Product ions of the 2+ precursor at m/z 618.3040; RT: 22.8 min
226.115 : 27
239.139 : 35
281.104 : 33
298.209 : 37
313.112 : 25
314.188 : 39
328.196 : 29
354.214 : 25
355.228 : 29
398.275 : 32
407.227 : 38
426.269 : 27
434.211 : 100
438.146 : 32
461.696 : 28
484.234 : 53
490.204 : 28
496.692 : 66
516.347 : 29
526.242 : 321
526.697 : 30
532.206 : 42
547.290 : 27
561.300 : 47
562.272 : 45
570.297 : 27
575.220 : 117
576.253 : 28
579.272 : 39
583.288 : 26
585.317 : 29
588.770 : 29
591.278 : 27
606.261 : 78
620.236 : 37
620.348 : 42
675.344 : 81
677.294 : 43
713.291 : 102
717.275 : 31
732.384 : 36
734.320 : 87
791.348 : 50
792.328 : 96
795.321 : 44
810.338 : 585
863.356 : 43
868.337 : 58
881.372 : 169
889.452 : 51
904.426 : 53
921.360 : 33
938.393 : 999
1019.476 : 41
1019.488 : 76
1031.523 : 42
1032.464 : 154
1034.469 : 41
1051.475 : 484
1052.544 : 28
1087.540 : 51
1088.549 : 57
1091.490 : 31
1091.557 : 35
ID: ALIGAPHAQGDGE, near certain, 99%
PTMs: none | Chemical formula: C52H82N16O19 | Share of listed intensity explained: 58% | Protein's organism: Caulobacter vibrioides | Observed mass: 1234.593 Da
Identified fragments: b3+ at 298.209; a5+ at 398.275; b5+ at 426.269; internal PHAQ at 434.211; y11++ at 526.242; internal PHAQGD at 606.261; y8-H2O+ at 792.328; y8+ at 810.338; y9-H2O+ at 863.356; y9+ at 881.372; y10-NH3+ at 921.360; y10+ at 938.393; b11+ at 1031.523; y11+ at 1051.475; b12+ at 1088.549

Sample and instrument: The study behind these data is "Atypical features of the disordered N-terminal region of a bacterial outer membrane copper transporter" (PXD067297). The material is from Caulobacter vibrioides NA1000. Sample conditions: strain: NA1000; medium: PYE. Digestion: trypsin. Data were collected on timsTOF Pro.